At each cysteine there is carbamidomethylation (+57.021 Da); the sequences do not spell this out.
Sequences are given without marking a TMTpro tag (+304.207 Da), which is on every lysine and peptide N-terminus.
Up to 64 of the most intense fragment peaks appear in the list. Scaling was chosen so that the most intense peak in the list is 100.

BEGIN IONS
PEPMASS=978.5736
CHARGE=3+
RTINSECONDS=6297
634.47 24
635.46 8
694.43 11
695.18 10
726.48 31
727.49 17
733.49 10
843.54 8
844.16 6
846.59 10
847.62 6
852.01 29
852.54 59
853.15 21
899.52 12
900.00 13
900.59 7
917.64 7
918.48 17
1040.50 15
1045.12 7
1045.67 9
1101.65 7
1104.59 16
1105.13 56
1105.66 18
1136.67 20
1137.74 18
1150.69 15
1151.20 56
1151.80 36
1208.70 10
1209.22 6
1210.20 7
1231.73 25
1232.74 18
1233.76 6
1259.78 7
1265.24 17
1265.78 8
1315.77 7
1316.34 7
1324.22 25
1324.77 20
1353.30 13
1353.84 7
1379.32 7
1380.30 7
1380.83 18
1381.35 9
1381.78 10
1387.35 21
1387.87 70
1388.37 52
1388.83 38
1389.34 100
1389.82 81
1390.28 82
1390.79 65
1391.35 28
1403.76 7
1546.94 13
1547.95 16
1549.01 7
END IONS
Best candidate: TLDVLAQADRPLSLPALEPLVELR
P(correct): 99%
Close rivals: none
Mods: only the fixed ones
Precursor mass error: +2.3 ppm
Backbone bonds with an ion: 11 of 23
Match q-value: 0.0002
Source protein: DNA 3'-5' helicase (KY5_5947c, A0A291QHP7)
Precursor neutral mass: 2932.699 Da
Order not fixed by the main ion series: T1-D3, A8-D9, P11-L14, P15-L17, P19-E22, L23-R24
Annotated peaks:
726.48	y6
1136.67	y10
1546.94	y14
852.01	y15^2
1150.69	y21^2
634.47	b3
733.49	b4
846.59	b5
917.64	b6
1045.67	b7
1231.73	b9
1387.87	b10
694.43	b10^2
900.00	b14^2
1040.50	b17^2
1105.13	b18^2
1324.22	b22^2
635.46	b3 M+1
727.49	y6 M+1
847.62	b5 M+1
1137.74	y10 M+1

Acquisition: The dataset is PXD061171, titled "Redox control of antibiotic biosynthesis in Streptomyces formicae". The material is from Streptomyces formicae. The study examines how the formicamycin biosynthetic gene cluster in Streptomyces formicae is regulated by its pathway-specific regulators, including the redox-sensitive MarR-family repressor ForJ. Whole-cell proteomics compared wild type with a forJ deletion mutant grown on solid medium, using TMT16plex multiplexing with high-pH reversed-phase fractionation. Recorded for this sample: material: whole-cell biomass; medium: SFM agar; time: 5 days growth. Proteins were proteolysed with trypsin. Instrument: Orbitrap Eclipse, CID. The fragment scans are low resolution (about ±0.5 m/z).